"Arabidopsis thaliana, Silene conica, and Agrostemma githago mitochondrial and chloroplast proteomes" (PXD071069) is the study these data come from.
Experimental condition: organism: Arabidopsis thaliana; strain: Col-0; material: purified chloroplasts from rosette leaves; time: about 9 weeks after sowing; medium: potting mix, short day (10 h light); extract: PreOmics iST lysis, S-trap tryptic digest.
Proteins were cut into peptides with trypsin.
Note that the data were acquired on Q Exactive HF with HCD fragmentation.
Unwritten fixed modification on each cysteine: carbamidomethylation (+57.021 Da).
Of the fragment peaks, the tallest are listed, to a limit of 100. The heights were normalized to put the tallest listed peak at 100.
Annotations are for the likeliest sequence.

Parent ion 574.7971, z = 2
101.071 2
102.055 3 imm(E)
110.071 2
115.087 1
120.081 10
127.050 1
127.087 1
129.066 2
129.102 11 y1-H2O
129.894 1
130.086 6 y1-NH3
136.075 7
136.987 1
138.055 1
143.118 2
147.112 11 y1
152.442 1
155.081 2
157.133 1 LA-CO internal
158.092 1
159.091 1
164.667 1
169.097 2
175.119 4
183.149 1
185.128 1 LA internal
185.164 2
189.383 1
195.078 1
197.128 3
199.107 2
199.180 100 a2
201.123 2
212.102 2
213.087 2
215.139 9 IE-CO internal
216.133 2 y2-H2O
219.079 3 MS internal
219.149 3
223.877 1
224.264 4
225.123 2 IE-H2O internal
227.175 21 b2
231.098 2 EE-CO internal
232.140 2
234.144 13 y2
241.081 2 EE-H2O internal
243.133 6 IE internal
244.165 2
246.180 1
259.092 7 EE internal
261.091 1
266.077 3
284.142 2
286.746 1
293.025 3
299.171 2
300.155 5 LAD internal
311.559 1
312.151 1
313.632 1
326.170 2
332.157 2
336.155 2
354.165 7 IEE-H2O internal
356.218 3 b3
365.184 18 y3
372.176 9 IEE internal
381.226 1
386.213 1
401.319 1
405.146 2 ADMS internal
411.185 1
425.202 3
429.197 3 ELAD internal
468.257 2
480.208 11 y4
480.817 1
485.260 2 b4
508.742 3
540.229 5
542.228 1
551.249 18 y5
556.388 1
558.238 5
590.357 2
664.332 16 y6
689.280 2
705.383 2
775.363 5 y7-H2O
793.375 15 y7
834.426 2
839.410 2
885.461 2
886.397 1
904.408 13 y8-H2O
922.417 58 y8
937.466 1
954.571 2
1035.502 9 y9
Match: LIEELADMSK (almost certain, 99%)
Mods: none
Formula: C49H85N11O18S
Precursor error: +0.1 ppm
Bonds covered: 9 of 9
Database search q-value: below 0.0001
Measured neutral mass: 1147.580 Da